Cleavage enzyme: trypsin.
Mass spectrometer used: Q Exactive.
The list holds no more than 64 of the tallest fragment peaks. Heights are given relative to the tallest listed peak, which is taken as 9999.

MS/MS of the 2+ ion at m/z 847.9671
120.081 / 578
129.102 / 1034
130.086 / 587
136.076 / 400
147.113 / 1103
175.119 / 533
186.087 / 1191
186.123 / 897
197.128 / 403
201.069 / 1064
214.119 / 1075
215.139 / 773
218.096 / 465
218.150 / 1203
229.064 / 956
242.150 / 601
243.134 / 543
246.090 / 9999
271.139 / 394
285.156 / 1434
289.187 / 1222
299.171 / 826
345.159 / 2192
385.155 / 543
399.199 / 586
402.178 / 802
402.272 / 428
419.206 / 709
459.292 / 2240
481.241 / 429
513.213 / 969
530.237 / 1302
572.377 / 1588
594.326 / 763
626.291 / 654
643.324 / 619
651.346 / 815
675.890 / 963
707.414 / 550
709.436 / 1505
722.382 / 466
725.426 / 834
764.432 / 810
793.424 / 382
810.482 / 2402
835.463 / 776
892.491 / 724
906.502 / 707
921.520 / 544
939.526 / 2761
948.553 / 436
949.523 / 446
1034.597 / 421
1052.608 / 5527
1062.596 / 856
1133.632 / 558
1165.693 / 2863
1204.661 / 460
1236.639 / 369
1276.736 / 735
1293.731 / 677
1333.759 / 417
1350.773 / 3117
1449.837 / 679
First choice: MNVGQILETHLGLAAK (99%)
Modified residues: none
Formula: C74H127N21O22S
Precursor mass error: +0.7 ppm
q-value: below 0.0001
Measured neutral mass: 1693.920 Da
Marked peaks:
120.081 / 578 none
129.102 / 1034 y1-H2O
130.086 / 587 y1-NH3
136.076 / 400 none
147.113 / 1103 y1
175.119 / 533 none
186.087 / 1191 internal GQ
186.123 / 897 internal NV-CO
197.128 / 403 none
201.069 / 1064 none
214.119 / 1075 internal NV
215.139 / 773 internal LE-CO
218.096 / 465 a2
218.150 / 1203 y2
229.064 / 956 b2-NH3
242.150 / 601 internal QI
243.134 / 543 internal LE
246.090 / 9999 b2
271.139 / 394 internal NVG
285.156 / 1434 internal VGQ
289.187 / 1222 y3
299.171 / 826 internal GQI
345.159 / 2192 b3
385.155 / 543 b4-NH3
399.199 / 586 internal NVGQ
402.178 / 802 b4
402.272 / 428 y4
419.206 / 709 none
459.292 / 2240 y5
481.241 / 429 internal LETH
513.213 / 969 b5-NH3
530.237 / 1302 b5
572.377 / 1588 y6
594.326 / 763 none
626.291 / 654 b6-NH3
643.324 / 619 b6
651.346 / 815 none
675.890 / 963 y13(2+)
707.414 / 550 none
709.436 / 1505 y7
722.382 / 466 none
725.426 / 834 y14(2+)
764.432 / 810 none
793.424 / 382 none
810.482 / 2402 y8
835.463 / 776 none
892.491 / 724 none
906.502 / 707 none
921.520 / 544 y9-H2O
939.526 / 2761 y9
948.553 / 436 none
949.523 / 446 none
1034.597 / 421 y10-H2O
1052.608 / 5527 y10
1062.596 / 856 none
1133.632 / 558 none
1165.693 / 2863 y11
1204.661 / 460 none
1236.639 / 369 b11
1276.736 / 735 y12-NH3
1293.731 / 677 none
1333.759 / 417 none
1350.773 / 3117 y13
1449.837 / 679 y14